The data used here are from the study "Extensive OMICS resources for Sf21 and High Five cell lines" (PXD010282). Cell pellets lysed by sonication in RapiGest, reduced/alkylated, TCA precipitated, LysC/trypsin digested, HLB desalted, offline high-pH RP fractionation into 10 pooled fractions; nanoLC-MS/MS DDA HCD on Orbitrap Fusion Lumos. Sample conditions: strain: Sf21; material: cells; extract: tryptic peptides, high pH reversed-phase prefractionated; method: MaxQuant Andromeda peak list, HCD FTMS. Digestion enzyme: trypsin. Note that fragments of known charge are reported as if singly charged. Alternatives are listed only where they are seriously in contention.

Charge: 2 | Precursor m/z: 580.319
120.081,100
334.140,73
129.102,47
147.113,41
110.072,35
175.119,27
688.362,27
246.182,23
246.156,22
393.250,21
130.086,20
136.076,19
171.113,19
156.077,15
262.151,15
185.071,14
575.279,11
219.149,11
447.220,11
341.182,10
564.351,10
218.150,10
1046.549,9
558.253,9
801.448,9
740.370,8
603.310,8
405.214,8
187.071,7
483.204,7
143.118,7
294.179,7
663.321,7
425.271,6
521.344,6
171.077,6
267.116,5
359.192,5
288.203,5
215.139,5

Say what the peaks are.
147.113,y1 +K
218.150,y2 +A
447.220,y4 +ND
575.279,y5 +Q
688.362,y6 +I
801.448,y7 +I
1046.549,y10 +GST
171.113,b2 +IG
359.192,b4 +ST
129.102,y1-H2O
130.086,y1-NH3
558.253,y5-NH3
341.182,b4-H2O
143.118,a2

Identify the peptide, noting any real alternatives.
IGSTIIQNDAK [very high, 99%]

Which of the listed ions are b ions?
b2 and b4.

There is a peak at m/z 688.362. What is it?
m/z 688.362 is y6: the last 6 residues (IQNDAK), charge 1+.

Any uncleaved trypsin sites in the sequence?
None.